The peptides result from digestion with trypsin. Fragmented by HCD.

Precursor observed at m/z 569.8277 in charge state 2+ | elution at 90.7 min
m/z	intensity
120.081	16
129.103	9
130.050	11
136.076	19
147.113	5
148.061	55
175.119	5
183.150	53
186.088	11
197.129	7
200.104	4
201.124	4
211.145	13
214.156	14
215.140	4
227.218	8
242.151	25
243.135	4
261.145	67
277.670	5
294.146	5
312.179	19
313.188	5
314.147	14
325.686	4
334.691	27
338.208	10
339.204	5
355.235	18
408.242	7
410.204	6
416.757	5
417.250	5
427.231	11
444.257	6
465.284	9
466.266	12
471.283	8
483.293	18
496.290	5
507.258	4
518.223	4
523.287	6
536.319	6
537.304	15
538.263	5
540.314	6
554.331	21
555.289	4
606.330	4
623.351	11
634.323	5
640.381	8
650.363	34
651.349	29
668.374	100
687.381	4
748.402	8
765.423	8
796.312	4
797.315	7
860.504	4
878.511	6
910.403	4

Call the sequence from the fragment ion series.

Precursor at m/z 569.8277 and 2+, hence neutral mass 1137.641 Da.

y series | from C-terminus | start H2O + H+ (19.018):
y1 148.061: +129.043 = E
y2 261.145: +113.084 = L/I
y4 471.283: +210.138 = a gap that fits L/I + P (order open)
Beyond the last y ion, up to the whole peptide (MH+): 667.37 = a gap that this step does not resolve

b ladder, starting at 1.007 for a proton, read from the N-terminus:
b2 242.151: +241.144 = a gap that fits L/I + Q (order open)
b3 355.235: +113.084 = L/I
b4 483.293: +128.058 = Q
b5 554.331: +71.038 = A
b6 668.374: +114.043 = N
b7 765.423: +97.049 = P
b8 878.511: +113.088 = L/I
Going from the last b ion to the whole peptide (MH+ minus water): 242.13 = a gap that fits E + L/I, or K + N (order open)

From these steps alone: [241.144]LQANPLLE. Any L could be I.

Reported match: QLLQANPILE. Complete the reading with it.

- QL: calculated 241.143, observed 241.144
The whole peptide comes to 1137.639 Da, against 1137.641 measured.

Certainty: strong
Alternatives: QIIQANPILE [very weak]
What each peak is (first sequence): 130.05 y1-H2O; 148.06 y1; 183.15 PI-CO internal; 186.09 AN internal; 200.10 QA internal; 211.15 PI internal; 214.16 a2; 242.15 b2; 243.14 y2-H2O; 261.15 y2; 313.19 LQA internal; 314.15 QAN internal; 338.21 b3-NH3; 355.24 b3; 427.23 LQAN internal; 465.28 b4-H2O; 466.27 b4-NH3; 471.28 y4; 483.29 b4; 536.32 b5-H2O; 537.30 b5-NH3; 554.33 b5; 640.38 a6; 650.36 b6-H2O; 651.35 b6-NH3; 668.37 b6; 748.40 b7-NH3; 765.42 b7; 860.50 b8-H2O; 878.51 b8